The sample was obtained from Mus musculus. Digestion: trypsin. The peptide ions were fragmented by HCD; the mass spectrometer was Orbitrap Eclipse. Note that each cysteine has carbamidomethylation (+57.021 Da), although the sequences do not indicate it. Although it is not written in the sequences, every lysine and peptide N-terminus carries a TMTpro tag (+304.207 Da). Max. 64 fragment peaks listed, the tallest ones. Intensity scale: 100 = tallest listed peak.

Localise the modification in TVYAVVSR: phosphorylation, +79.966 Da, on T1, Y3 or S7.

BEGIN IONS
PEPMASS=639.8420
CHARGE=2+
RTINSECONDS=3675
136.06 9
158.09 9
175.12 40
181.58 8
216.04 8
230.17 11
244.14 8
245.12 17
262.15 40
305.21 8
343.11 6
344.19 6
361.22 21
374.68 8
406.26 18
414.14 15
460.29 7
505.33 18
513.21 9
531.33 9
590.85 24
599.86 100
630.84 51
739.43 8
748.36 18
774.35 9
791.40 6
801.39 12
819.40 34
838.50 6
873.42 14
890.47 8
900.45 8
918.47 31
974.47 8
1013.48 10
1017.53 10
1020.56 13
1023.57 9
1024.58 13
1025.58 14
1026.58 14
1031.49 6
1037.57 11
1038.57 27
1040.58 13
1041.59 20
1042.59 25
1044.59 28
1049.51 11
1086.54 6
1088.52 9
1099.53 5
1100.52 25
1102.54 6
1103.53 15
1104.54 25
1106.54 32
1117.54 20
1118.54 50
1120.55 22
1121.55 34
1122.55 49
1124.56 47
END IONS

Localized to Y3: TVY(ph)AVVSR. Modification at Y3 explains b1 at 406.26, b2 at 505.33 and y7 at 873.42; modification at T1 does not. The assignment to Y3 agrees with y2 at 262.15, b4 at 819.40 and b5 at 918.47, while the assignment to S7 does not.

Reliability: 99%
What each peak is: y1-NH3 158.09, y1 175.12, immonium Y(ph) 216.04, y2-H2O 244.14, y2-NH3 245.12, y2 262.15, whole tag 305.21, y3-NH3 344.19, y3 361.22, b1 406.26, internal-VY(ph)A 414.14, y4 460.29, b2 505.33, internal-VY(ph)AV 513.21, y5 531.33, p-H3PO4 2+ 590.85, p-H2O 2+ 630.84, b3 748.36, y6 774.35, a4 791.40, b4-H2O 801.39, b4 819.40, y7 873.42, a5 890.47, b5-H2O 900.45, b5 918.47, b6 1017.53